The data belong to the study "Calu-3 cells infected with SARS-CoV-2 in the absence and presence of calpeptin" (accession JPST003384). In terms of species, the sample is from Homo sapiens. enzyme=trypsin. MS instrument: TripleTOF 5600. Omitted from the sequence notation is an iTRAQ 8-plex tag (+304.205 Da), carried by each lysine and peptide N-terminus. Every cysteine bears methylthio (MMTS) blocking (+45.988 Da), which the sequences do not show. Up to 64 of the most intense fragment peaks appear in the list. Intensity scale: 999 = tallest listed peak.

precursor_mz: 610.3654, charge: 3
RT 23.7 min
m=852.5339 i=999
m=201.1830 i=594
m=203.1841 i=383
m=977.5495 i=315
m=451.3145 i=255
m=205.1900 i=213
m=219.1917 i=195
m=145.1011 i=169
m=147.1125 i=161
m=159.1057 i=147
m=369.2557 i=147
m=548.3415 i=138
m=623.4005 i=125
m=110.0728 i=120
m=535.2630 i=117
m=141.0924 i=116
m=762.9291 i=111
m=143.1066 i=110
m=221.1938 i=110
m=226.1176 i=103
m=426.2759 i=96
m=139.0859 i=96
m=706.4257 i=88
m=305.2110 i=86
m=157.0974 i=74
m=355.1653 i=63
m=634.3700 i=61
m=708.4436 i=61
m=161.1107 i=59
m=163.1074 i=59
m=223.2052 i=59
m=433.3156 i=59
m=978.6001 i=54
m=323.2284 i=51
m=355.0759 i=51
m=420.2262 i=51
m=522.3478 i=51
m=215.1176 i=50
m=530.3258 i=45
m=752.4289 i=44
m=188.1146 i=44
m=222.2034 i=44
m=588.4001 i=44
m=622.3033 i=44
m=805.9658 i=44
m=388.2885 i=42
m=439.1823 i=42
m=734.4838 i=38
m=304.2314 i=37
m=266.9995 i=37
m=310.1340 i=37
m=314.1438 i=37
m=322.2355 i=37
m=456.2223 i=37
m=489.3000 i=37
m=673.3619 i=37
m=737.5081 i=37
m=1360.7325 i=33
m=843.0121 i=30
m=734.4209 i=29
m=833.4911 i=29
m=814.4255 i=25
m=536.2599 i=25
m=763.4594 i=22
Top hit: KDPQETAK
Posterior probability: 0.95
Lower-ranked matches: none found
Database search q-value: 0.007
Source protein: Major vault protein (MVP, Q14764)
Observed mass: 1828.074 Da
Peak annotations: b2 at 852.5339, y6 at 977.5495, y1 at 451.3145, b1++ at 369.2557, y3 at 623.4005, tag ion at 305.2110, y2 at 522.3478, b1 at 737.5081